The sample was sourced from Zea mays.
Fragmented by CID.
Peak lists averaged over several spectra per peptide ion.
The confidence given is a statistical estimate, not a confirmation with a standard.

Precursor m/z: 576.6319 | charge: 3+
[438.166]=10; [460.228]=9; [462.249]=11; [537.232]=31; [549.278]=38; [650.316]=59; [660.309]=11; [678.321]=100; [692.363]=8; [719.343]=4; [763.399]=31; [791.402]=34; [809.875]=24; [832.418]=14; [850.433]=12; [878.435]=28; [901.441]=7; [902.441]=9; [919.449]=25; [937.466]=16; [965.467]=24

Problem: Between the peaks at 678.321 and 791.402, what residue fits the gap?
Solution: Observed difference: 113.081. Matching residue: leucine or isoleucine (L/I). Residue mass: 113.084.

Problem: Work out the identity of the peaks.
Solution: 462.249 -> y4 | 549.278 -> y5 +S | 678.321 -> y6 +E | 791.402 -> y7 +L | 878.435 -> y8 +S | 965.467 -> y9 +S | 438.166 -> b4 | 537.232 -> b5 +V | 650.316 -> b6 +L | 763.399 -> b7 +L | 850.433 -> b8 +S | 937.466 -> b9 +S | 660.309 -> y6-H2O | 832.418 -> b8-H2O | 919.449 -> b9-H2O | 460.228 -> b9-H2O++

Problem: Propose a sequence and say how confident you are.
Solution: ANDHVLLSSLESSIDK
Chance of being right: 99%

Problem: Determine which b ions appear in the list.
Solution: b4, b5, b6, b7, b8 and b9.

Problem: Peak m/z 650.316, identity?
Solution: m/z 650.316 is b6: the first 6 residues (ANDHVL), charge 1+.

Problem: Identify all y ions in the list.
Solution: y4, y5, y6, y7, y8 and y9.

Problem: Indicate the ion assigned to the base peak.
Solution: Ion: y6. m/z: 678.321. Corresponds to the last 6 residues (ESSIDK), charge 1+.